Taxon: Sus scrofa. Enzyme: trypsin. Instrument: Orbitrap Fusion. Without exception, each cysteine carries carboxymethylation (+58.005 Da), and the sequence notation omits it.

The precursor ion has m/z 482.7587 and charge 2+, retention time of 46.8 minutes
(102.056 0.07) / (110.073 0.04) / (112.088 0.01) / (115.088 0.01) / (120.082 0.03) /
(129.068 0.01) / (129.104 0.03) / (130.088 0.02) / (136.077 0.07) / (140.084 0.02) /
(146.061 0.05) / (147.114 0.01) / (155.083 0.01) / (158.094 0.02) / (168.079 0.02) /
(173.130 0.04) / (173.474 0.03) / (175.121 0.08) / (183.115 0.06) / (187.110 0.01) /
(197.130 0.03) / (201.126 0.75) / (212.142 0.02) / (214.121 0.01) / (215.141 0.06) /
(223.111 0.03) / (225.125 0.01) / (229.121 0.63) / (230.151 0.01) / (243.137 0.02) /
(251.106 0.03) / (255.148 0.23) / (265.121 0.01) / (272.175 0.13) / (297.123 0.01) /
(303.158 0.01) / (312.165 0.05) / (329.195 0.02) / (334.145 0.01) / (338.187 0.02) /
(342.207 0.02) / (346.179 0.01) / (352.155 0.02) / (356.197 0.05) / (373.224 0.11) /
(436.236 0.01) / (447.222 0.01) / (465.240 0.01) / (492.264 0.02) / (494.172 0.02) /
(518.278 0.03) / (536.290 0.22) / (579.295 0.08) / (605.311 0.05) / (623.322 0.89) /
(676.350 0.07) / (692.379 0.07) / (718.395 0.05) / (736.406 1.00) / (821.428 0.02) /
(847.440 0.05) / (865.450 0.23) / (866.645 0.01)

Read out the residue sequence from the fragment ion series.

The precursor ion (m/z 482.7587, charge 2+) has a neutral mass of 963.503 Da.

y-ion series, C-terminus onward, starting at 19.018 (water plus a proton):
y1 175.121: +156.103 = R
y2 272.175: +97.054 = P
y3 373.224: +101.049 = T
y4 536.290: +163.066 = Y
y5 623.322: +87.032 = S
y6 736.406: +113.084 = L/I
y7 865.450: +129.044 = E
How far from the last y ion to MH+? 99.06 = V

Starting from a proton (1.007), the b series reads from the N-terminus:
b2 229.121: +228.114 = a gap that fits D + L/I, or E + V (order open)
b3 342.207: +113.086 = L/I

Matched peptide: VEISYTPR. Calculated mass: 963.503 Da. Telling L from I takes more than these masses.

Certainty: 0.99
Assignments:
736.406,y6
623.322,y5
201.126,a2
229.121,b2
255.148,y2-NH3
865.450,y7
536.290,y4
272.175,y2
373.224,y3
175.121,y1
102.056,imm E
136.077,imm Y
215.141,internal-EI-CO
718.395,y6-H2O
847.440,y7-H2O
356.197,y3-NH3
312.165,y5(2+)
605.311,y5-H2O
518.278,y4-H2O
251.106,internal-SY
223.111,internal-SY-CO
352.155,internal-SYT
158.094,y1-NH3
243.137,internal-EI
342.207,b3
112.088,imm R-NH3
265.121,internal-YT
465.240,internal-ISYT
303.158,y5-H2O(2+)
225.125,internal-EI-H2O
334.145,internal-SYT-H2O